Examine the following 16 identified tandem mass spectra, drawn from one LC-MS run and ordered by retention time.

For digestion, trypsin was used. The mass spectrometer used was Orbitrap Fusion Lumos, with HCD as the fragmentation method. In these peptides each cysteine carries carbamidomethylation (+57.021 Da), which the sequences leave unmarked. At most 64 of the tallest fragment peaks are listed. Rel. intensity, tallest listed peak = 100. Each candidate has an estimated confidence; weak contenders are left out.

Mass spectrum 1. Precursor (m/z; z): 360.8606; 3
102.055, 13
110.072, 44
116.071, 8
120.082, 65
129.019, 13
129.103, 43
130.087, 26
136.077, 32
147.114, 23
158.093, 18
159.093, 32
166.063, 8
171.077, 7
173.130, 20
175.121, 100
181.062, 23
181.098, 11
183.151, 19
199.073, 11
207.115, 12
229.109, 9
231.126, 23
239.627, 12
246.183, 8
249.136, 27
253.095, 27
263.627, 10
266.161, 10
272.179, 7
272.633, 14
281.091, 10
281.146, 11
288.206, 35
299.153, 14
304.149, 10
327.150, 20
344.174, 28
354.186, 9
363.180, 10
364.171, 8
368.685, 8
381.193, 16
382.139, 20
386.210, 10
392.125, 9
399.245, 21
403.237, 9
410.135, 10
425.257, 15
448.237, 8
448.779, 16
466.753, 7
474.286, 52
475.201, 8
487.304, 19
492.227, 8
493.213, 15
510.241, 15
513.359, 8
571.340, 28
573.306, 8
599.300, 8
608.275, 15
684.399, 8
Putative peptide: KHDEPIWR, probability 0.99
Molecular formula: C49H73N15O13
Precursor error: +8.1 ppm
Explained intensity: 39%
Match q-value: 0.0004
Fragment assignments: 102.06 imm E; 110.07 imm H; 158.09 y1-NH3; 159.09 imm W; 175.12 y1; 249.14 b2-NH3; 266.16 b2; 304.15 b5^2; 344.17 y2-NH3; 363.18 b3-H2O; 364.17 b3-NH3; 381.19 b3; 382.14 int HDE; 474.29 y3; 492.23 b4-H2O; 493.21 b4-NH3; 510.24 b4; 571.34 y4

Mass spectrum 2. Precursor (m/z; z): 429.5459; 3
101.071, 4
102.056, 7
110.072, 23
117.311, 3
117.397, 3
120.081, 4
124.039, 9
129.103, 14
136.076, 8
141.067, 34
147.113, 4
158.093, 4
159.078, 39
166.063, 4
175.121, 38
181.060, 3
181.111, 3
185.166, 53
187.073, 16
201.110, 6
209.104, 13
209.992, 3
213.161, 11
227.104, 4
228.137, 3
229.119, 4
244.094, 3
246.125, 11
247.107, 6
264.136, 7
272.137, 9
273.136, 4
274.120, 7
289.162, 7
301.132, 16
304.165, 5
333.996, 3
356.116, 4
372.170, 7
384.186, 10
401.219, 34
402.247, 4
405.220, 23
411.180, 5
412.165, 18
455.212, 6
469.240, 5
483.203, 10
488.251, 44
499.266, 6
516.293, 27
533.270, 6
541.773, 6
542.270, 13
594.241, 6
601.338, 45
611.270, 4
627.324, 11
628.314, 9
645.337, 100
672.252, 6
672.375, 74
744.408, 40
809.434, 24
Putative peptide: GEQYHALSPER, probability 0.99
Molecular formula: C55H83N17O19
Precursor error: +8.3 ppm
Explained intensity: 49%
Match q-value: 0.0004
Fragment assignments: 101.07 imm Q; 102.06 imm E; 110.07 imm H; 136.08 imm Y; 158.09 y1-NH3; 159.08 a2; 175.12 y1; 181.11 int HA-CO; 187.07 b2; 201.11 y3^2; 209.10 int HA; 227.10 int PE; 273.14 int YH-CO; 301.13 int YH; 304.17 y2; 372.17 int YHA; 401.22 y3; 405.22 y7^2; 488.25 y4; 541.77 y9-H2O^2; 542.27 y9-NH3^2; 601.34 y5; 672.38 y6; 809.43 y7

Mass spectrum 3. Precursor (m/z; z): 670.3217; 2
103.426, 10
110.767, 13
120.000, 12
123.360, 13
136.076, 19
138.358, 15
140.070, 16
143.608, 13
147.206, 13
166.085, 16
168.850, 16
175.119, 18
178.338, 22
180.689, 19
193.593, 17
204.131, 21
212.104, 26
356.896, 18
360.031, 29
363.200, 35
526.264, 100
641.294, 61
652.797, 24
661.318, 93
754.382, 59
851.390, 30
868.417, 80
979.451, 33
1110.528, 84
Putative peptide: QTNQNLDYSTR, probability 0.99
Molecular formula: C54H86N18O22
Precursor error: +9.3 ppm
Explained intensity: 69%
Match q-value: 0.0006
Fragment assignments: 136.08 imm Y; 175.12 y1; 212.10 b2-H2O; 363.20 y3; 526.26 y4; 641.29 y5; 661.32 parent-H2O^2; 754.38 y6; 851.39 y7-NH3; 868.42 y7; 979.45 y8-NH3; 1110.53 y9

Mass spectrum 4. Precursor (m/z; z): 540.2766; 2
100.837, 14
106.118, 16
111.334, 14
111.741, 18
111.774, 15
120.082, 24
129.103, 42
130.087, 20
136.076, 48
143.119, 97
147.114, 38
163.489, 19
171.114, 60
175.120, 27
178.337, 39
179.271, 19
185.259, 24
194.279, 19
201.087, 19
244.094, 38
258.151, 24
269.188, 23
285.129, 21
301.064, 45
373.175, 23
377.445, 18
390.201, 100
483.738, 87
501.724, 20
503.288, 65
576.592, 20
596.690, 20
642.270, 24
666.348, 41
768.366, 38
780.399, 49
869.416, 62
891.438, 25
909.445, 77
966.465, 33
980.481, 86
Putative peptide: VAENYINEK, probability 0.99
Molecular formula: C47H74N12O17
Precursor error: +8.5 ppm
Explained intensity: 56%
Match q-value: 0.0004
Fragment assignments: 129.10 y1-H2O; 130.09 y1-NH3; 136.08 imm Y; 143.12 a2; 147.11 y1; 171.11 b2; 201.09 int AE; 244.09 int EN; 258.15 y2-H2O; 373.18 y3-NH3; 390.20 y3; 503.29 y4; 666.35 y5; 780.40 y6; 891.44 y7-H2O; 909.45 y7; 980.48 y8

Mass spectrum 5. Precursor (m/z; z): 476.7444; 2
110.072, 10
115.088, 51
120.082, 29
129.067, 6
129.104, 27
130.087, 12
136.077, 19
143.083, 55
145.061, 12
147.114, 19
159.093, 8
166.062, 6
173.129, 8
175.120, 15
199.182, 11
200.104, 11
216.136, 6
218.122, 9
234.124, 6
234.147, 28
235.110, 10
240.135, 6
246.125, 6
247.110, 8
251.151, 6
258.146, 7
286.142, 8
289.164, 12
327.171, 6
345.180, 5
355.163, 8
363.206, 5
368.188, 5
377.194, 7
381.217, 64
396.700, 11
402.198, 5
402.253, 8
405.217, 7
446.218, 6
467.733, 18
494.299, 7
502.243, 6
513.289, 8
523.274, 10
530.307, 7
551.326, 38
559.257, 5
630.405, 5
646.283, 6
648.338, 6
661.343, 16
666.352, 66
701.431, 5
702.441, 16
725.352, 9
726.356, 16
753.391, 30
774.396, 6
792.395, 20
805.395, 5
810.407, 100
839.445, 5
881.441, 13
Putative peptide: AAGSDGIFSK, probability 0.99
Molecular formula: C41H65N11O15
Precursor error: +8.5 ppm
Explained intensity: 67%
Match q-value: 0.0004
Fragment assignments: 115.09 a2; 120.08 imm F; 129.07 int AG; 129.10 y1-H2O; 130.09 y1-NH3; 143.08 b2; 145.06 int GS; 147.11 y1; 200.10 b3; 216.14 y2-H2O; 234.15 y2; 235.11 int FS; 286.14 int DGI; 363.21 y3-H2O; 368.19 y7-H2O^2; 377.19 y7^2; 381.22 y3; 396.70 y8-H2O^2; 405.22 int GIFS; 494.30 y4; 551.33 y5; 648.34 y6-H2O; 666.35 y6; 753.39 y7; 792.40 y8-H2O; 810.41 y8; 881.44 y9

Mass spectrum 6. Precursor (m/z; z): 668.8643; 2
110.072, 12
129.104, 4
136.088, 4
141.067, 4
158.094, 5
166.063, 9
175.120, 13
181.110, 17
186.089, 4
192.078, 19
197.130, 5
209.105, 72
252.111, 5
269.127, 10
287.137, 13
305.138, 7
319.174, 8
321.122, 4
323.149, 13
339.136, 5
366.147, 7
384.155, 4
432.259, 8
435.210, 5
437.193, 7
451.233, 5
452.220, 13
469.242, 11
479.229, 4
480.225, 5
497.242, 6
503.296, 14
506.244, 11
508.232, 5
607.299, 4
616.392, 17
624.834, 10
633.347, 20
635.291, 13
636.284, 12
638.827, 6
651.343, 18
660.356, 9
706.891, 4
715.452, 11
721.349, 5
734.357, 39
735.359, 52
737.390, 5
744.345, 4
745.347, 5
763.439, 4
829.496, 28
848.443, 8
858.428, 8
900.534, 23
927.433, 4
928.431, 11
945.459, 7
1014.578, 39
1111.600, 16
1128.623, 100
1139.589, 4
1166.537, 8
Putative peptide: AHNNANVLALGSR, probability 0.99
Molecular formula: C55H93N21O18
Precursor error: +9.9 ppm
Explained intensity: 54%
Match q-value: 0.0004
Fragment assignments: 110.07 imm H; 158.09 y1-NH3; 175.12 y1; 181.11 a2; 186.09 int NA; 209.11 b2; 252.11 int HN; 305.14 b3-H2O; 319.17 y3; 323.15 b3; 432.26 y4; 437.19 b4; 503.30 y5; 508.23 b5; 624.83 y12-NH3^2; 633.35 y12^2; 660.36 parent-NH3^2; 715.45 y7; 721.35 b7; 829.50 y8; 900.53 y9; 1014.58 y10; 1111.60 y11-NH3; 1128.62 y11

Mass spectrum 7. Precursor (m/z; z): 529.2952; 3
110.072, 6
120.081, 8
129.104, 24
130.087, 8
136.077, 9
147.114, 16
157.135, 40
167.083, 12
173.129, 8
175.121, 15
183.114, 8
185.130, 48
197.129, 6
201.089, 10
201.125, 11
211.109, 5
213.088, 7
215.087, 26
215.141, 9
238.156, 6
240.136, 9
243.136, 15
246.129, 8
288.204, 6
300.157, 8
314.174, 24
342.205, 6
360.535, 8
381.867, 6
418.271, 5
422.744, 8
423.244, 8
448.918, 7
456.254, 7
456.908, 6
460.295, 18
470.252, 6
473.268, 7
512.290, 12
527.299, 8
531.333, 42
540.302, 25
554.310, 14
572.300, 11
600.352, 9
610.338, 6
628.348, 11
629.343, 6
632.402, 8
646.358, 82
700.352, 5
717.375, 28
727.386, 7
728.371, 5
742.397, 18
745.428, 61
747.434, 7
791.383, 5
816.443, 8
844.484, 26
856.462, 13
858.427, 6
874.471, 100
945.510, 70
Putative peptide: RQLETNPDTIASIK, probability 0.90
Molecular formula: C67H116N20O24
Precursor error: +10.5 ppm
Explained intensity: 16%
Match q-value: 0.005
Fragment assignments: 129.10 y1-H2O; 130.09 y1-NH3; 147.11 y1; 201.13 y4-NH3^2; 418.27 y4; 422.74 y8^2; 423.24 y8^2 iso1; 527.30 b4; 600.35 a5; 610.34 b5-H2O; 628.35 b5; 632.40 y6; 742.40 b6; 747.43 y7; 844.48 y8
Probable second peptide in the scan: IAEVDASVVR, 2+, precursor 529.80. Ions: 175.12 y1; 185.13 b2; 314.17 b3; 460.30 y4; 531.33 y5; 646.36 y6; 745.43 y7; 874.47 y8; 945.51 y9

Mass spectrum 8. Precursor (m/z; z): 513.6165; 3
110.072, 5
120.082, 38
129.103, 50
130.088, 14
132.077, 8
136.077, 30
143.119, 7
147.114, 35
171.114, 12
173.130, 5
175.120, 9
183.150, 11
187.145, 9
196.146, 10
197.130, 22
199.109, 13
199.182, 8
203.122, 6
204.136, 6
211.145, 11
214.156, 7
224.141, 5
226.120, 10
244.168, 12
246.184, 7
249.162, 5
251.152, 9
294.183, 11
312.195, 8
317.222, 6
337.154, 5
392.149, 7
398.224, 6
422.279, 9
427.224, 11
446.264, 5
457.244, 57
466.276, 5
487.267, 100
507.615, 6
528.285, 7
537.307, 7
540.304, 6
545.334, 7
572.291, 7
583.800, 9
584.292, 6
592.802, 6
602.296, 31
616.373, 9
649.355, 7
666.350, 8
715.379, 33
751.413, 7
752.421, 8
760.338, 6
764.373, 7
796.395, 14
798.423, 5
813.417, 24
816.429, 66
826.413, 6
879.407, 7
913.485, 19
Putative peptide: QLLENKFEDFKK, probability 0.99
Molecular formula: C71H111N17O21
Precursor error: +8.8 ppm
Explained intensity: 29%
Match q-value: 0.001
Fragment assignments: 120.08 imm F; 129.10 y1-H2O; 130.09 y1-NH3; 147.11 y1; 214.16 a2; 224.14 b2-H2O; 392.15 int FED; 422.28 y3; 466.28 b4-H2O; 507.62 parent-H2O^3; 528.29 y8^2; 537.31 y4; 583.80 y9-H2O^2; 584.29 y9-NH3^2; 592.80 y9^2; 649.36 y10^2; 666.35 y5; 796.40 y6-NH3; 813.42 y6
Probable second peptide in the scan: LPTIDPNTR, 2+, precursor 513.79. Ions: 175.12 y1; 211.15 b2; 312.20 b3; 487.27 y4; 540.30 b5; 602.30 y5; 715.38 y6; 816.43 y7; 913.49 y8

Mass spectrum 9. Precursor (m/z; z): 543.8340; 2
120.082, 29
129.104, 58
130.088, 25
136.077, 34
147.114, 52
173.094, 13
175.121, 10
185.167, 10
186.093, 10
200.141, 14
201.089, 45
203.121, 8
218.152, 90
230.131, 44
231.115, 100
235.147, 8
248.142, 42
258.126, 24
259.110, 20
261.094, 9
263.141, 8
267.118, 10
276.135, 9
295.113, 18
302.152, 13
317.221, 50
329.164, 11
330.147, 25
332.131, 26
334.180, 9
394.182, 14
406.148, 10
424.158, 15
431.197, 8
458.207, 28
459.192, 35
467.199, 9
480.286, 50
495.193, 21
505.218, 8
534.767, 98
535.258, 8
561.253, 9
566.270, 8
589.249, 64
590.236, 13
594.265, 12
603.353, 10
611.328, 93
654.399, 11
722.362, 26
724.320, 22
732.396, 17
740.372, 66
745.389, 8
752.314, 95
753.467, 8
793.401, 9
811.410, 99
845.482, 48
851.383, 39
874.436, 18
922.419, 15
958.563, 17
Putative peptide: KIIELSIDR, probability 0.90
Molecular formula: C48H87N13O15
Precursor error: +8.3 ppm
Explained intensity: 6%
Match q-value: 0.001
Fragment assignments: 175.12 y1; 603.35 y5; 732.40 y6; 845.48 y7; 958.56 y8
Probable second peptide in the scan: QFAEMYVAK, 2+, precursor 543.77. Ions: 147.11 y1; 218.15 y2; 276.14 b2; 317.22 y3; 480.29 y4; 611.33 y5; 740.37 y6; 811.41 y7

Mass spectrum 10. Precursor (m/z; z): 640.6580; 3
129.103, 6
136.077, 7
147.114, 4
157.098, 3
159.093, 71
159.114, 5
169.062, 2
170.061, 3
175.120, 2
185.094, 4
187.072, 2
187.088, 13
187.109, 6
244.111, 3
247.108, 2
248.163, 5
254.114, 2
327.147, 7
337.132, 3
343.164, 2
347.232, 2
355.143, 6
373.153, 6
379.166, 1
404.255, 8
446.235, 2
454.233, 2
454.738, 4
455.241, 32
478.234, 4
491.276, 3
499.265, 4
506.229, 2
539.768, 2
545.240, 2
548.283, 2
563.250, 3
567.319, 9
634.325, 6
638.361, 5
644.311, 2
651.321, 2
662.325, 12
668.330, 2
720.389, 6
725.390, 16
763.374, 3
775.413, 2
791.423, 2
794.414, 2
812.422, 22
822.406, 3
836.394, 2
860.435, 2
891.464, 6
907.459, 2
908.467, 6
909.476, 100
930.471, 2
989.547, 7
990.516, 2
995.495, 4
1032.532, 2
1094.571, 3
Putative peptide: QRVDYISQYVDDKYK, probability 0.90
Molecular formula: C86H130N22O28
Precursor error: +5.0 ppm
Explained intensity: 9%
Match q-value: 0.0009
Fragment assignments: 129.10 y1-H2O; 136.08 imm Y; 147.11 y1; 499.27 b4; 644.31 b5-H2O; 662.33 b5; 668.33 y5; 775.41 b6; 930.47 y7; 990.52 b8
Probable second peptide in the scan: EGWPSSAYGVTK, 2+, precursor 641.31. Ions: 187.07 b2; 248.16 y2; 347.23 y3; 373.15 b3; 404.26 y4; 567.32 y5; 725.39 y7; 812.42 y8; 909.48 y9

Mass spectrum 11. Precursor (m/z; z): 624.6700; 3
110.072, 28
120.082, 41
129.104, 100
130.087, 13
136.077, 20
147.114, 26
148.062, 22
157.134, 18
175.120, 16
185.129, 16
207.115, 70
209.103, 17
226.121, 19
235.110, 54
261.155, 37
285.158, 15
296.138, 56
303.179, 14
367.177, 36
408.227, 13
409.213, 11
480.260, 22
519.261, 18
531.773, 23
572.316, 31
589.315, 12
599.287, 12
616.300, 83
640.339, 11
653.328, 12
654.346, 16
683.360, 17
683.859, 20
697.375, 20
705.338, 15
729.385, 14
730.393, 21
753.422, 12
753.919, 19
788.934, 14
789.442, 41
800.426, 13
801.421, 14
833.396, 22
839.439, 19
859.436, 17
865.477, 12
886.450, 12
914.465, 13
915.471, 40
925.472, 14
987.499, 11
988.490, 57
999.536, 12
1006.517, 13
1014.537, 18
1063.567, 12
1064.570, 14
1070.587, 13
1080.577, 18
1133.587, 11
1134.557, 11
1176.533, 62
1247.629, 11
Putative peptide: TGHAIIFERPNEVFNK, probability 0.90
Molecular formula: C85H130N24O24
Precursor error: +10.2 ppm
Explained intensity: 30%
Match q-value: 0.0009
Fragment assignments: 110.07 imm H; 120.08 imm F; 129.10 y1-H2O; 130.09 y1-NH3; 147.11 y1; 261.16 y2; 296.14 b3; 367.18 b4; 408.23 y3; 480.26 b5; 683.36 b12^2; 683.86 b12^2 iso1; 753.42 y12^2; 753.92 y12^2 iso1; 788.93 y13^2

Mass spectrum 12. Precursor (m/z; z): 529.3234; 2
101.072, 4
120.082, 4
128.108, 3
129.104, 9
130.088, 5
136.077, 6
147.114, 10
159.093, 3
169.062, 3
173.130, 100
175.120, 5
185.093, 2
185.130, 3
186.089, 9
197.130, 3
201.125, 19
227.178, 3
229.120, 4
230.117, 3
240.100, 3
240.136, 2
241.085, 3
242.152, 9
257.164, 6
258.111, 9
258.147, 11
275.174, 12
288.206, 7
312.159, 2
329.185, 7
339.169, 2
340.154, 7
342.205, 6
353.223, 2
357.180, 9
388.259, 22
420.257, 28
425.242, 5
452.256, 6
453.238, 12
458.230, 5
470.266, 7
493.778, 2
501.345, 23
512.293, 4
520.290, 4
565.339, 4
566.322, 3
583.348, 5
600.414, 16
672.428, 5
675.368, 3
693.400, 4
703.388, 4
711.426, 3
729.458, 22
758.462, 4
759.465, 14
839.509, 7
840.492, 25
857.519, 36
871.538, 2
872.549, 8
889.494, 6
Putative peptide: SIQEVLLQK, probability 0.99
Molecular formula: C47H84N12O15
Precursor error: +13.5 ppm
Explained intensity: 73%
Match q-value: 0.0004
Fragment assignments: 101.07 imm Q; 129.10 y1-H2O; 130.09 y1-NH3; 147.11 y1; 173.13 a2; 201.13 b2; 227.18 int LL; 229.12 int EV; 230.12 int QE-CO; 240.10 int QE-H2O; 242.15 int IQ; 257.16 y2-H2O; 258.11 int QE; 258.15 y2-NH3; 275.17 y2; 312.16 b3-NH3; 329.19 b3; 339.17 int QEV-H2O; 342.21 int EVL; 357.18 int QEV; 388.26 y3; 420.26 y7-H2O^2; 458.23 b4; 470.27 int IQEV; 501.35 y4; 600.41 y5; 729.46 y6; 839.51 y7-H2O; 840.49 y7-NH3; 857.52 y7

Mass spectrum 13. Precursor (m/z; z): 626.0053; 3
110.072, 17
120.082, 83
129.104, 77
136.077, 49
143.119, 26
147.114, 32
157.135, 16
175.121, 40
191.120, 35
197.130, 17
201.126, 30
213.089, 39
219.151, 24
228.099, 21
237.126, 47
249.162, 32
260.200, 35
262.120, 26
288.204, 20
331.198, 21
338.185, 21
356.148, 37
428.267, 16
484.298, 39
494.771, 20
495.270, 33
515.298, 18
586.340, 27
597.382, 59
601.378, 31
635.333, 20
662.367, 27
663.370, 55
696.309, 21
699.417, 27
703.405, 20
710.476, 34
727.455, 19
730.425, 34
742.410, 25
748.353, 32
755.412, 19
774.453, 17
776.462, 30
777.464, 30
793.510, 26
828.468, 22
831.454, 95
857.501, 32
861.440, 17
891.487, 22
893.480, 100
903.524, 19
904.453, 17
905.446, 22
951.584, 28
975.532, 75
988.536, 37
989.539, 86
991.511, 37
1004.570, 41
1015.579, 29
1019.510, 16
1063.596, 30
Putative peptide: TYKPEEISAM[Oxidation]ILSHLK, probability 0.90
Molecular formula: C84H138N20O26S
Precursor error: +6.9 ppm
Explained intensity: 27%
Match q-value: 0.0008
Fragment assignments: 110.07 imm H; 129.10 y1-H2O; 136.08 imm Y; 147.11 y1; 237.13 a2; 260.20 y2; 484.30 y4; 495.27 y13^3; 597.38 y5; 710.48 y6; 742.41 y13^2; 748.35 b6; 857.50 y7; 861.44 b7; 1015.58 y9; 1019.51 b9

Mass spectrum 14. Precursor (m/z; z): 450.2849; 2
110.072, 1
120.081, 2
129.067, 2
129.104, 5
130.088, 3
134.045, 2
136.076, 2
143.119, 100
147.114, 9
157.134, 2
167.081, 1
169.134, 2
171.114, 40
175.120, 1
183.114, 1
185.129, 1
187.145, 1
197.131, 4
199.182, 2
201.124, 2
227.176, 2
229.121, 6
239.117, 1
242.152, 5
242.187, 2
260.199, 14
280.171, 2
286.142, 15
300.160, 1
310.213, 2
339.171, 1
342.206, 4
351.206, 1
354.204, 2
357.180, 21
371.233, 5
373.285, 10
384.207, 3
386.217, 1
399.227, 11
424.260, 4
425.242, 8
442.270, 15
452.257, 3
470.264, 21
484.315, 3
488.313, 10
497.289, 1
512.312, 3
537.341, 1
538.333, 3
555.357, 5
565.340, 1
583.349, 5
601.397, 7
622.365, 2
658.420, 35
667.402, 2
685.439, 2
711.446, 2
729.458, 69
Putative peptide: GLAGLDLLK, probability 0.99
Molecular formula: C41H74N10O12
Precursor error: +7.2 ppm
Explained intensity: 77%
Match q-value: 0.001
Fragment assignments: 129.07 int AG; 129.10 y1-H2O; 130.09 y1-NH3; 143.12 a2; 147.11 y1; 157.13 int LA-CO; 171.11 b2; 185.13 int LA; 199.18 int LL-CO; 201.12 int LD-CO; 227.18 int LL; 229.12 int LD; 242.15 b3; 242.19 y2-H2O; 260.20 y2; 286.14 int GLD; 342.21 int LDL; 357.18 int AGLD; 373.29 y3; 399.23 int GLDL; 488.31 y4; 601.40 y5; 622.37 b7-H2O; 658.42 y6; 711.45 y7-H2O; 729.46 y7

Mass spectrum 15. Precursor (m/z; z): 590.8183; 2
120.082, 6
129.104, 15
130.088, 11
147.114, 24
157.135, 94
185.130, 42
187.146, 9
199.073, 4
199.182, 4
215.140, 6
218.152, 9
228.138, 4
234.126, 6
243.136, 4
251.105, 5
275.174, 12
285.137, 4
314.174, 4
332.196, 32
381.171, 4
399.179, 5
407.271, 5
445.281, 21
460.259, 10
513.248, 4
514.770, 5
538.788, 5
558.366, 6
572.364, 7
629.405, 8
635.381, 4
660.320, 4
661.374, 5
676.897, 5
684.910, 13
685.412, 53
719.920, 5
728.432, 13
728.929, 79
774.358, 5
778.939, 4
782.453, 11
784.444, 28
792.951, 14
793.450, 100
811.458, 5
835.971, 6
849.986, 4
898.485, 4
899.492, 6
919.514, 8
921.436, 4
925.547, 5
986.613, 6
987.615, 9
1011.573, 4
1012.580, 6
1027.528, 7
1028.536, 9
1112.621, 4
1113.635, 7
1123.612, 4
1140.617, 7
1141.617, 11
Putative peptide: NFHFIDFLK, probability 0.90
Molecular formula: C59H81N13O13
Precursor error: +12.2 ppm
Explained intensity: 14%
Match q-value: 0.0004
Fragment assignments: 120.08 imm F; 129.10 y1-H2O; 130.09 y1-NH3; 147.11 y1; 234.13 a2; 381.17 b3-H2O; 399.18 b3; 407.27 y3; 460.26 y7^2; 635.38 y5; 774.36 b6; 782.45 y6; 919.51 y7; 921.44 b7

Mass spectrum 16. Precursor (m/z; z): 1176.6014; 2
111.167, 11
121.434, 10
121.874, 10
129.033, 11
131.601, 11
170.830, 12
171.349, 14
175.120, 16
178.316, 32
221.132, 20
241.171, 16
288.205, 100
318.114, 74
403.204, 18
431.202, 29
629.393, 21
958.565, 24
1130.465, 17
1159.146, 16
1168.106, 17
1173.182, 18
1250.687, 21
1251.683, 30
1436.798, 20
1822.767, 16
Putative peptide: AMDLLDEEGKEYSIELIDLR, probability 0.90
Molecular formula: C102H166N24O37S
Precursor error: +13.4 ppm
Explained intensity: 45%
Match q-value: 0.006
Fragment assignments: 175.12 y1; 288.21 y2; 318.11 b3; 403.20 a4; 431.20 b4; 958.57 y8